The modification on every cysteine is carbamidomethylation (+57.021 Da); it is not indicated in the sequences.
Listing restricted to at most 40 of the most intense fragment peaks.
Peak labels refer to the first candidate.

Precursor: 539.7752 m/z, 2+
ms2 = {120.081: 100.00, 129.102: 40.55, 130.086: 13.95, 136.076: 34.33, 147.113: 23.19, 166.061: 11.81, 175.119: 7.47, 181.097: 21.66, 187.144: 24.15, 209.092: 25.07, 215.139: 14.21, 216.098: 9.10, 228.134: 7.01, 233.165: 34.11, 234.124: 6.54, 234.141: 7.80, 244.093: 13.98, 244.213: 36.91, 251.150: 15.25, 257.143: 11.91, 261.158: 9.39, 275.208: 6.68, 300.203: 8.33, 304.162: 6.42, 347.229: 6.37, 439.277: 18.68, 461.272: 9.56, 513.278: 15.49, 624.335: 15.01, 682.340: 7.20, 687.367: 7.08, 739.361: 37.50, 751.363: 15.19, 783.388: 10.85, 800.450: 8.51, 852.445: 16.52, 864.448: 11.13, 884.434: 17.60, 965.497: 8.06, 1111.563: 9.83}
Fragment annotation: 129.102 y1-H2O | 130.086 y1-NH3 | 136.076 imm Y | 147.113 y1 | 209.092 b2-H2O | 304.162 y5-NH3++ | 347.229 y3 | 461.272 y4 | 624.335 y5 | 739.361 y6 | 852.445 y7
Best match: EPIDYNSLK
Reliability: almost certain, 99%
Other possibilities: n/a
Mass error: +1.5 ppm | Explained intensity: 32% | Taxon: Entamoeba histolytica | Observed mass: 1077.536 Da | Order taken from the database: E1-P2, S7-L8
Further peaks fit a co-eluting peptide: FLNEGGITTDEYKK (3+), giving 261.158 b2 | 275.208 y2 | 682.340 y5 | 783.388 y6 | 884.434 y7 | 1111.563 y10

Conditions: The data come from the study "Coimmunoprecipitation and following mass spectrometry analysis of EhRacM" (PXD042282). Species: Entamoeba histolytica HM-1:IMSS. Sample details: strain: HM-1:IMSS; material: trophozoites; genotype: empty vector (pEhEx-HA mock); treatment: DSP crosslinking; medium: BIS medium; extract: anti-HA co-immunoprecipitation eluate. The protease here was trypsin. Mass spectrometer: Orbitrap Fusion Lumos.